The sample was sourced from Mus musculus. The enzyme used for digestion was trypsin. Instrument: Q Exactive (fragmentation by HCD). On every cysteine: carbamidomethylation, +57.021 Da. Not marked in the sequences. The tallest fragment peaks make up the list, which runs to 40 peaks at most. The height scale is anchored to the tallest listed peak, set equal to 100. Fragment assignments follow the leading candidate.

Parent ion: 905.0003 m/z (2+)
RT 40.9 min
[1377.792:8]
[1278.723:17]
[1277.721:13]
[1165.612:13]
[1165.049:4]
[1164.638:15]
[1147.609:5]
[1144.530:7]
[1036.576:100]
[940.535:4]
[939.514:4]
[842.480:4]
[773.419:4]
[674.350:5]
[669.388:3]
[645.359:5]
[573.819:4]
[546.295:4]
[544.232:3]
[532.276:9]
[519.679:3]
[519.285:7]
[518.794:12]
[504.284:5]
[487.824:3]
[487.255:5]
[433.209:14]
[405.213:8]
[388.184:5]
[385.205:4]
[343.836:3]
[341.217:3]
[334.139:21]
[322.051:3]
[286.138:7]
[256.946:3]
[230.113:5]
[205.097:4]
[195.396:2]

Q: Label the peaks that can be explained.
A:
y7	842.480
y9 +PP	1036.576
y9^2	518.794
y10 +Q	1164.638
y11 +L	1277.721
b2 +FG	205.097
b3 +E	334.139
b4 +V	433.209
b5 +V	532.276
b6 +L	645.359
b7 +Q	773.419
y10-NH3	1147.609
y10-H2O^2	573.819
a4	405.213
a5	504.284
int GEV	286.138
int VLQ	341.217
int GEVV	385.205
y11 iso1	1278.723

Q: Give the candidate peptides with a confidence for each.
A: FGEVVLQPPELTVQPR 0.99

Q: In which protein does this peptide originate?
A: Coiled-coil domain-containing protein 137 (Ccdc137, Q8R0K4), residues 196 to 211.

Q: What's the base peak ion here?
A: m/z: 1036.576 | Ion: y9 | Description: the last 9 residues (PPELTVQPR), charge 1+

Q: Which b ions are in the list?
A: b2, b3, b4, b5, b6 and b7.

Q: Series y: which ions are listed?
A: y7, y9, y10 and y11.